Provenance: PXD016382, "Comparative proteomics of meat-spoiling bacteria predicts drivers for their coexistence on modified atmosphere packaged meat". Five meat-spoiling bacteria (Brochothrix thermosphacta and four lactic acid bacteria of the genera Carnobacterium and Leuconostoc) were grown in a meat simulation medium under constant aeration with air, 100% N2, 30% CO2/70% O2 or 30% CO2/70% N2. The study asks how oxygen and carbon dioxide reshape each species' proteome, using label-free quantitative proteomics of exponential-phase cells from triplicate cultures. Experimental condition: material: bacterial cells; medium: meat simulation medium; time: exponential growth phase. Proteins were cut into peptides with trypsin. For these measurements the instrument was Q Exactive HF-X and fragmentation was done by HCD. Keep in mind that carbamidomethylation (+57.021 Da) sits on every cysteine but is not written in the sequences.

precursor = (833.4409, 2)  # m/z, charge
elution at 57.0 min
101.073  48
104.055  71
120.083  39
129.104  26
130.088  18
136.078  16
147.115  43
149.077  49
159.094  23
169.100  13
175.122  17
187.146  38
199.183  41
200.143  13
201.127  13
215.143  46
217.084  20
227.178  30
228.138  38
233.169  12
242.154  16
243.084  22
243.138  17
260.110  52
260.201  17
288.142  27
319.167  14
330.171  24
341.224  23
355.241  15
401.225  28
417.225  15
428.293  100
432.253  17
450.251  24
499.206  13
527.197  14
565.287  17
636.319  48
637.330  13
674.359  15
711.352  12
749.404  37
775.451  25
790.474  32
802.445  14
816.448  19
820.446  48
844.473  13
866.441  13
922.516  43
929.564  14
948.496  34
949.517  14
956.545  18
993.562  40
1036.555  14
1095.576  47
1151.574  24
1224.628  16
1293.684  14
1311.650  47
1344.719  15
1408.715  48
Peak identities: 175.12 is y1, 450.25 is y3, 565.29 is y4, 636.32 is y5, 749.40 is y6, 820.45 is y7, 948.50 is y8, 1095.58 is y9, 1224.63 is y10, 1311.65 is y11, 227.18 is b2, 355.24 is b3, 711.35 is y12-H2O++, 199.18 is a2, 101.07 is immonium Q, 120.08 is immonium F
Candidate sequences:
1. LLQSEFQAIADFQR | 90%
Formula: C75H116N20O23; Calculated monoisotopic mass: 1664.8522 Da; Backbone bonds with an ion: 11 of 13; Protein: Gluconokinase (gntK, A0A7Z8CZ53); Position in protein: 495-508; Taxon: Carnobacterium divergens; Precursor neutral mass: 1664.867 Da